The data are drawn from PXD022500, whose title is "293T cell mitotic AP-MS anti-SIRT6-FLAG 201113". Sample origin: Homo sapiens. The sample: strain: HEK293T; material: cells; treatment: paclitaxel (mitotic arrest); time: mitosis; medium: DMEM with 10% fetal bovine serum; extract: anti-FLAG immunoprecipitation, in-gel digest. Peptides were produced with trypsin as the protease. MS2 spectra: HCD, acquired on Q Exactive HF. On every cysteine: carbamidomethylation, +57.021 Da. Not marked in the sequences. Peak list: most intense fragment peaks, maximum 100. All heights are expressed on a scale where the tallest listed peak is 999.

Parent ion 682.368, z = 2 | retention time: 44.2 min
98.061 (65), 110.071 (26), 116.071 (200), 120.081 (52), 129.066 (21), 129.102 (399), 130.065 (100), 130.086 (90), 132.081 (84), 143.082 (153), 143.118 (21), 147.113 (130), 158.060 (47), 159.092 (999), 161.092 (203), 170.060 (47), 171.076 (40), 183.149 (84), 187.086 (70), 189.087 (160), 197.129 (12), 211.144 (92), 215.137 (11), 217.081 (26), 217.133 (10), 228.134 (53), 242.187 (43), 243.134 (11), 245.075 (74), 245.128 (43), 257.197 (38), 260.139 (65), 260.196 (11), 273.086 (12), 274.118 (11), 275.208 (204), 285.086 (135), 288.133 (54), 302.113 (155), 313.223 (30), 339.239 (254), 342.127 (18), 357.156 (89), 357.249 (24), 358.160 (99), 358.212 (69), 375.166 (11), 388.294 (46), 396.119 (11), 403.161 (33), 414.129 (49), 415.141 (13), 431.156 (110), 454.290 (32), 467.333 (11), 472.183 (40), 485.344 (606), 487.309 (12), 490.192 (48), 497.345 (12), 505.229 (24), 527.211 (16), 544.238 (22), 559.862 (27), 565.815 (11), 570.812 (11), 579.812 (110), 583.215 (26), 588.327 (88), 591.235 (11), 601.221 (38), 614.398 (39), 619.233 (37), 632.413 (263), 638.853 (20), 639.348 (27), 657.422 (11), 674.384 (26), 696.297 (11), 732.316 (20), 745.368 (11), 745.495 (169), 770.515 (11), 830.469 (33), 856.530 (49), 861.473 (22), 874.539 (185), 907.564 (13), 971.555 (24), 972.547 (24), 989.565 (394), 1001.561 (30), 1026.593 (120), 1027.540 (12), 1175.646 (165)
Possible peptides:
1. STWDEIFPLKK: 0.99
Modifications: none | Theoretical neutral mass: 1362.7184 Da | Explained intensity: 78% | Backbone bonds with an ion: 10 of 10 | Taxon: Homo sapiens | Neutral mass: 1362.721 Da
Ion assignments:
147.113	y1
275.208	y2
388.294	y3
485.344	y4
632.413	y5
745.495	y6
874.539	y7
989.565	y8
1175.646	y9
588.327	y9^2
638.853	y10^2
189.087	b2
375.166	b3
490.192	b4
619.233	b5
732.316	b6
129.102	y1-H2O
130.086	y1-NH3
257.197	y2-H2O
467.333	y4-H2O
856.530	y7-H2O
971.555	y8-H2O
972.547	y8-NH3
579.812	y9-NH3^2
171.076	b2-H2O
357.156	b3-H2O
472.183	b4-H2O
601.221	b5-H2O
161.092	a2
183.149	PL-CO internal
211.144	PL internal
215.137	EI-CO internal
217.081	DE-CO internal
217.133	FP-CO internal
242.187	LK internal
243.134	EI internal
245.075	DE internal
245.128	FP internal
260.139	TW-CO internal
274.118	WD-CO internal
288.133	TW internal
302.113	WD internal
339.239	PLK internal
358.160	DEI internal
358.212	IFP internal
403.161	TWD internal
431.156	WDE internal
505.229	DEIF internal
544.238	WDEI internal
120.081	immonium F
159.092	immonium W